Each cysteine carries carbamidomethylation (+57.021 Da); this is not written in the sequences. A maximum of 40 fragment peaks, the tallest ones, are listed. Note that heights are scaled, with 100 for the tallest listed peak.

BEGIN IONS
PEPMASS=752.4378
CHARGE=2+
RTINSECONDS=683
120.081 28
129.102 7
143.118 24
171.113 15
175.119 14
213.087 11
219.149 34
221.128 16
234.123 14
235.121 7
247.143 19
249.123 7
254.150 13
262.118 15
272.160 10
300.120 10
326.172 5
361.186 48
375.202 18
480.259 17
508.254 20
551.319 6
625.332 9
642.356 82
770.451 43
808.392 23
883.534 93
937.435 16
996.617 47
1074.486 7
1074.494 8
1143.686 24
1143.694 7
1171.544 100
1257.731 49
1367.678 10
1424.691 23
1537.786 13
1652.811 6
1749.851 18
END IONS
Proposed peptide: FVNFILKPQLER
Match confidence: confident
Mods: none; Theoretical neutral mass: 1502.8609 Da; Error: +0.1 ppm; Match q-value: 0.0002; Neutral mass: 1502.861 Da
Annotation: 120.081 imm. F; 175.119 y1+; 219.149 a2+; 234.123 internal NF-CO; 247.143 b2+; 262.118 internal NF; 361.186 b3+; 375.202 internal NFI; 480.259 a4+; 508.254 b4+; 625.332 y5-NH3+; 642.356 y5+; 770.451 y6+; 883.534 y7+; 996.617 y8+; 1143.686 y9+; 1257.731 y10+

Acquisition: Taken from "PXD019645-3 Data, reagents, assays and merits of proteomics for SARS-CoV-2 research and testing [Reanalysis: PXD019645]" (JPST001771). The study provides deep proteomes of cell line models used in SARS-CoV-2 research (Calu-3, Caco-2, ACE2-transfected A549, Vero E6) and follows proteome changes upon SARS-CoV-2 infection of Vero E6 cells. It also builds spectral libraries for DIA and PRM assays of viral proteins. Digestion enzyme: trypsin. Recorded on Orbitrap Fusion Lumos.